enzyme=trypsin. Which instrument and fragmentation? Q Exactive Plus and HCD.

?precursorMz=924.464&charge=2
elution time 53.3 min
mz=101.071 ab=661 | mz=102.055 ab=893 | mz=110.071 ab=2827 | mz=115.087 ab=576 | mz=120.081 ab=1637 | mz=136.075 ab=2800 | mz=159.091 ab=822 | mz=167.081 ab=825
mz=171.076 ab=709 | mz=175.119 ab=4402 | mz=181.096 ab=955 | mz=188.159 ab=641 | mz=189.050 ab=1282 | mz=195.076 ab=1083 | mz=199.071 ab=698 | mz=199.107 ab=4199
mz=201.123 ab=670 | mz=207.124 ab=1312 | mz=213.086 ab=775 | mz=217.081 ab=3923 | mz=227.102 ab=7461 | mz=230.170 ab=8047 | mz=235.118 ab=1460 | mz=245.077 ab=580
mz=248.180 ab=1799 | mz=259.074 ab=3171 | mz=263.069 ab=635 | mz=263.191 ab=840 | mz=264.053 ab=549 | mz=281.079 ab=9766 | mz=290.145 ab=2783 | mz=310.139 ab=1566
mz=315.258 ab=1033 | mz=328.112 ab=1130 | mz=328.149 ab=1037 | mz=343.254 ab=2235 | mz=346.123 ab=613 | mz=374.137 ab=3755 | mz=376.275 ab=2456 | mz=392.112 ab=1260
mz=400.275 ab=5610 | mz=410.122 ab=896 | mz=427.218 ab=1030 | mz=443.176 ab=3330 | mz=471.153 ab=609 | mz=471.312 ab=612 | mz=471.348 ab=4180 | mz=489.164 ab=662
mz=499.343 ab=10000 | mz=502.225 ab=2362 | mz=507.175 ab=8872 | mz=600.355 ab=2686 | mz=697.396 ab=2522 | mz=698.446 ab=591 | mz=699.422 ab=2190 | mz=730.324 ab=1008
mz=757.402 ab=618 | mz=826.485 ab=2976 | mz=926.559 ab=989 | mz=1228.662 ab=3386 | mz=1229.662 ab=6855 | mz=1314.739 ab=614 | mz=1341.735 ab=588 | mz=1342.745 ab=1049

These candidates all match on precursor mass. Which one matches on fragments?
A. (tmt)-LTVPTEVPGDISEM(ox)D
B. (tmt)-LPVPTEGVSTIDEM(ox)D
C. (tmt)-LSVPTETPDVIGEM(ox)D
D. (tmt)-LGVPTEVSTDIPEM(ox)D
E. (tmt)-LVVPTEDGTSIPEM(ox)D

Select D ((tmt)-LGVPTEVSTDIPEM(ox)D). Matched b and y ions per candidate: 3 for A, 3 for B, 3 for C, 9 for D and 6 for E.

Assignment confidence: 0.90
Labelled peaks: 102.06 (immonium E), 217.08 (y2-CH4SO), 230.17 (tag ion), 263.07 (y2-H2O), 281.08 (y2), 310.14 (internal PTE-H2O), 315.26 (a1), 328.15 (internal PTE), 343.25 (b1), 346.12 (y3-CH4SO), 374.14 (internal PEM(ox)), 392.11 (y3-H2O), 400.28 (b2), 410.12 (y3), 427.22 (internal VPTE), 443.18 (y4-CH4SO), 471.35 (a3), 489.16 (y4-H2O), 499.34 (b3), 507.18 (y4), 826.49 (b6), 1228.66 (b10), 1341.74 (b11)